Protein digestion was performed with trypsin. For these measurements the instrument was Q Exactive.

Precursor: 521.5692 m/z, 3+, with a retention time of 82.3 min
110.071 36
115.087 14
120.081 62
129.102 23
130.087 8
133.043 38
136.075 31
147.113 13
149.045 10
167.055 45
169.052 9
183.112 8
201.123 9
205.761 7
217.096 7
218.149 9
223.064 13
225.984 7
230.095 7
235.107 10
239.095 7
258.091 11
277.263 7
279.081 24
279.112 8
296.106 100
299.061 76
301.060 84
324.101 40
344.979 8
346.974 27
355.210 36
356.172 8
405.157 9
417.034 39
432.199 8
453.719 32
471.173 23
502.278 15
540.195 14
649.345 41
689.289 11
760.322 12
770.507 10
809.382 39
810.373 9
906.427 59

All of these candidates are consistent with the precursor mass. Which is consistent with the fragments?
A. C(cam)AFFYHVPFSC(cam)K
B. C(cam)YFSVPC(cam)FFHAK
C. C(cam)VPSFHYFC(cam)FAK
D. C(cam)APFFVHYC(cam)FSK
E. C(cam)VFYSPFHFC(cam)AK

The answer is C(cam)YFSVPC(cam)FFHAK, option B. Matches among the b and y ions: 1 for A, 10 for B, 3 for C, 1 for D and 5 for E.

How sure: 99%
Peak annotations:
110.071: immonium H
120.081: immonium F
129.102: y1-H2O
130.087: y1-NH3
133.043: a1
136.075: immonium Y
147.113: y1
201.123: y2-NH3
217.096: internal FS-H2O
218.149: y2
230.095: internal PC(cam)-CO
235.107: internal FS
258.091: internal PC(cam)
296.106: a2
324.101: b2
355.210: y3
356.172: internal FHA
405.157: internal PC(cam)F
453.719: y7²⁺
471.173: b3
502.278: y4
540.195: b4-H2O
649.345: y5
689.289: internal PC(cam)FFH
760.322: internal PC(cam)FFHA
809.382: y6
906.427: y7